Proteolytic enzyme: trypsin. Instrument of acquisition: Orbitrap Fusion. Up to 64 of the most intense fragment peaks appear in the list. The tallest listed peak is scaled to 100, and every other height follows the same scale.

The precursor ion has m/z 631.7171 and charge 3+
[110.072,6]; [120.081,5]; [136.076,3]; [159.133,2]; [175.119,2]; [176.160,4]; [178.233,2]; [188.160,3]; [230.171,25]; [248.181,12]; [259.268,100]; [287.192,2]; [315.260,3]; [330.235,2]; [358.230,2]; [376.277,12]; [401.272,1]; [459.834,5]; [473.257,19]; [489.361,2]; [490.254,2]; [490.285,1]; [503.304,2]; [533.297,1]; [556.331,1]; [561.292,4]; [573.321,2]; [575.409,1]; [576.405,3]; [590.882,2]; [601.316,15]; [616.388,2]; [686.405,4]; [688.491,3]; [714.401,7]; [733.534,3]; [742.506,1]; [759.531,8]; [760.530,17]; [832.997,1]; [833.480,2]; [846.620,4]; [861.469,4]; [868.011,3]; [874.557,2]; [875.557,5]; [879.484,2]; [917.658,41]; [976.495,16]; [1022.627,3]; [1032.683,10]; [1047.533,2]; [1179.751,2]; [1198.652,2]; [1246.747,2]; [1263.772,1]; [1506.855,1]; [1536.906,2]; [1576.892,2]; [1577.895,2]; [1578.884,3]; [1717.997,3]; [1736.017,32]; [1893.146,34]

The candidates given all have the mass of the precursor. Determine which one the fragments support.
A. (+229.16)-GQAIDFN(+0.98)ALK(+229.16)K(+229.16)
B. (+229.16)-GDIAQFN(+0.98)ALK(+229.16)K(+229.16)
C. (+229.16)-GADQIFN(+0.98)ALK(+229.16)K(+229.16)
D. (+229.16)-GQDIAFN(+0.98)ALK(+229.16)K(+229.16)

C

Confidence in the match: 0.99
Assignments: 376.277 -> y1, 733.534 -> y2, 846.620 -> y3, 917.658 -> y4, 1032.683 -> y5, 1179.751 -> y6, 287.192 -> b1, 358.230 -> b2, 473.257 -> b3, 601.316 -> b4, 714.401 -> b5, 861.469 -> b6, 976.495 -> b7, 1047.533 -> b8, 330.235 -> a2, 573.321 -> a4, 686.405 -> a5, 833.480 -> a6, 1893.146 -> prec, 120.081 -> immonium F, 230.171 -> whole tag